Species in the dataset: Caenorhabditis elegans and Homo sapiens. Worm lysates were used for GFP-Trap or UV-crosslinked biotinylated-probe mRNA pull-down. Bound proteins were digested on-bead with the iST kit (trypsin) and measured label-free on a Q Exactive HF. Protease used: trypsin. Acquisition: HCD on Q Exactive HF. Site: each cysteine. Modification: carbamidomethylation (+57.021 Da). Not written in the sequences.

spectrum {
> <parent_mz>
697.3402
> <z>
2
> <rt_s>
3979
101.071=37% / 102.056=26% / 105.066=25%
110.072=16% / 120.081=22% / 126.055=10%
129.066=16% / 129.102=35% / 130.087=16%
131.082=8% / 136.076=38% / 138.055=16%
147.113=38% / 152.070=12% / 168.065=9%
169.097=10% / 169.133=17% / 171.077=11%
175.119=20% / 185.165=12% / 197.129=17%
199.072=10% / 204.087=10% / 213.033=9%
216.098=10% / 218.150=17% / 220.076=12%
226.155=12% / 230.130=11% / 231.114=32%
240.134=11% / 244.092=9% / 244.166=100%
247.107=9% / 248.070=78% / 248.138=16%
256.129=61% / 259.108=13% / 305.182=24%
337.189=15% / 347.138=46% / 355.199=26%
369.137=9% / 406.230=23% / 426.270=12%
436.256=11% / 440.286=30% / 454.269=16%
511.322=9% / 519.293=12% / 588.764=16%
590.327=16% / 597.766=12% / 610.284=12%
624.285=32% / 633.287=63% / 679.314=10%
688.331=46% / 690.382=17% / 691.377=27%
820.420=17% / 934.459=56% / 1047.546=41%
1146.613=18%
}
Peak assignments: 175.119 -> y1, 519.293 -> y5, 590.327 -> y6, 691.377 -> y7, 820.420 -> y8, 934.459 -> y9, 1047.546 -> y10, 1146.613 -> y11, 248.070 -> b2, 347.138 -> b3, 337.189 -> y7-H2O 2+, 220.076 -> a2, 688.331 -> precursor-H2O 2+, 216.098 -> int ASG, 102.056 -> E immonium
Possible peptides:
1. SCVINETASGLSR	very strong
Modified residues: only the fixed ones
Elemental formula: C55H96N18O22S
Theoretical neutral mass: 1392.6667 Da
Precursor error: -0.6 ppm
Share of listed intensity explained: 30%
Backbone bonds with an ion: 8 of 12
Source protein: FHA domain-containing protein (slmp-1, U4PEB6)
Observed mass: 1392.666 Da